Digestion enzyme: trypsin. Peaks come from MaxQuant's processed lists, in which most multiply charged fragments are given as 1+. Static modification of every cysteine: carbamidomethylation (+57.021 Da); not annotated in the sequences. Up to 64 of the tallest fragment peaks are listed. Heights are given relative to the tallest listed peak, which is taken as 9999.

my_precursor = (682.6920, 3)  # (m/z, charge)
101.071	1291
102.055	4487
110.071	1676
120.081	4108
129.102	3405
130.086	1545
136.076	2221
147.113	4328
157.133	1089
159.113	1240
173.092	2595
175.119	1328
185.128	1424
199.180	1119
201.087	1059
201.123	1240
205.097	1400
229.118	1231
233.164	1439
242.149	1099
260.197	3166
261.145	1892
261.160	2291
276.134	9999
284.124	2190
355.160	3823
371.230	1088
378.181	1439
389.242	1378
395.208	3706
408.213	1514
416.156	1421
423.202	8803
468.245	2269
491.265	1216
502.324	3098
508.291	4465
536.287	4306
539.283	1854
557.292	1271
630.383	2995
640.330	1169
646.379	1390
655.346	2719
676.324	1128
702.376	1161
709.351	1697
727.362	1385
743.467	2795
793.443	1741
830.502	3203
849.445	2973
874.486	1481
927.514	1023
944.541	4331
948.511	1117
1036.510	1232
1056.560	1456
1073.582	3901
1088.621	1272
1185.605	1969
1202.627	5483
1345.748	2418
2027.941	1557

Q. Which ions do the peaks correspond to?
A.
* 1202.627 = y10+
* 102.055 = a1+
* 944.541 = y8+
* 147.113 = y1+
* 1073.582 = y9+
* 355.160 = b4-H2O+
* 129.102 = y1-H2O+
* 830.502 = y7+
* 260.197 = y2+
* 502.324 = y4+
* 630.383 = y5+
* 743.467 = y6+
* 173.092 = a2+
* 468.245 = b5-H2O+
* 284.124 = b3-H2O+
* 1185.605 = y10-NH3+
* 539.283 = b6-H2O+
* 130.086 = y1-NH3+
* 1056.560 = y9-NH3+
* 185.128 = internal-AL
* 727.362 = b8-H2O+
* 389.242 = y3+
* 101.071 = immonium Q
* 557.292 = b6+
* 201.123 = internal-SL
* 229.118 = internal-VE
* 640.330 = b7-H2O+
* 242.149 = internal-LQ
* 157.133 = internal-AL-CO
* 371.230 = y3-H2O+
* 201.087 = b2+
* 927.514 = y8-NH3+

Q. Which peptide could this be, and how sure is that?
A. EATALATSVEENSLQLELK 99%

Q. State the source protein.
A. Nuclear matrix constituent protein 1-like protein isoform X1 (LOC104233303, A0A1U7X2D8, Nicotiana sylvestris), residues 161 to 179 (other genes whose proteins hold it: 2).